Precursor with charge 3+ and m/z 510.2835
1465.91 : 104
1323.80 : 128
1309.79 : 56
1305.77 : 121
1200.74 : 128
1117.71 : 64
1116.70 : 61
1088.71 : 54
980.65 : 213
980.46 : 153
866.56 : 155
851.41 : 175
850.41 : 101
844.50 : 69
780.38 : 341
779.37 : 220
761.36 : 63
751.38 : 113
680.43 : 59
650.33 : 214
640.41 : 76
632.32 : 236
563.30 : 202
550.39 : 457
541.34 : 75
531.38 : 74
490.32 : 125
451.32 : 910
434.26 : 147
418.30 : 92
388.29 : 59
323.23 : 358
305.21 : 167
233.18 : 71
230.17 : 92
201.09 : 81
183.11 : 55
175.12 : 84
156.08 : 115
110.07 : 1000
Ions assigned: 305.21 = cleaved tag | 434.26 = b1 | 451.32 = y1 | 550.39 = y2 | 563.30 = b2 | 632.32 = b3-H2O | 650.33 = b3 | 751.38 = a4 | 761.36 = b4-H2O | 779.37 = b4 | 850.41 = b5
Top candidate: [TMTpro]-EESEAEVK[TMTpro] - 0.99
Modifications: a TMTpro tag on the N-terminus and a TMTpro tag on K8; Molecular formula: C53[13C]14H111N11[15N]4O24; Theoretical neutral mass: 1527.8277 Da; Precursor error: +0.6 ppm; Share of listed intensity explained: 40%; Cleavages seen: 7 of 7; Order not shown by the fragments: none

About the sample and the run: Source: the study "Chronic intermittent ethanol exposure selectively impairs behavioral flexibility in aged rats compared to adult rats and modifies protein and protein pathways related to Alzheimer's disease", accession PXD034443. Sample organism: Rattus norvegicus. Conditions of this sample: material: hippocampus; time: aged (70 weeks old at start); tmt mix: ethanol gavage and water gavage rats; fraction: 6. The protease here was trypsin. The mass spectrometer was Q Exactive HF.